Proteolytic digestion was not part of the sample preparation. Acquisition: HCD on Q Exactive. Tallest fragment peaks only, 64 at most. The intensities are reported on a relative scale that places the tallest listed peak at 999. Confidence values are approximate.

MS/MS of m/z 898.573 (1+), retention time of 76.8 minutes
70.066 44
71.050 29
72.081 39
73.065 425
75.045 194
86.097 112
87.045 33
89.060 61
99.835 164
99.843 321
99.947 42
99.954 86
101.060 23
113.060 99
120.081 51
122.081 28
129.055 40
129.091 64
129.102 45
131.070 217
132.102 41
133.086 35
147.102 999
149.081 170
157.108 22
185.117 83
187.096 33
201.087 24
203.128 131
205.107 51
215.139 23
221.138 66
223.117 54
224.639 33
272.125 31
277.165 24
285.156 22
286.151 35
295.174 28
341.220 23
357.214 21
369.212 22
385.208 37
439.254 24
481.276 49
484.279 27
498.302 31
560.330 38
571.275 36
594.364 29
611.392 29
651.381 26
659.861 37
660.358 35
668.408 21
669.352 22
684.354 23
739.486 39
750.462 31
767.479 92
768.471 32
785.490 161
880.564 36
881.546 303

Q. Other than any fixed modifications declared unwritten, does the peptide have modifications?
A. The answer is no.

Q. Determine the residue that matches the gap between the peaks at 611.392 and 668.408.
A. Gap of 57.016 observed, consistent with residue mass 57.021 for glycine (G).

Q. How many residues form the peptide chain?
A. 8 residues long.

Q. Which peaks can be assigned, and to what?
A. 132.102 y1, 286.151 b2, 498.302 b4, 611.392 b5, 668.408 b6, 767.479 b7, 481.276 b4-NH3, 594.364 b5-NH3, 651.381 b6-NH3, 739.486 a7, 880.564 parent-H2O, 881.546 parent-NH3, 72.081 imm V, 86.097 imm L/I

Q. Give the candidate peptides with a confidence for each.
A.
- REIVIGVL: fairly high, 90%

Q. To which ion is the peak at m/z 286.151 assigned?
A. The ion b2 gives the peak at m/z 286.151; it corresponds to the first 2 residues (RE), charge 1+.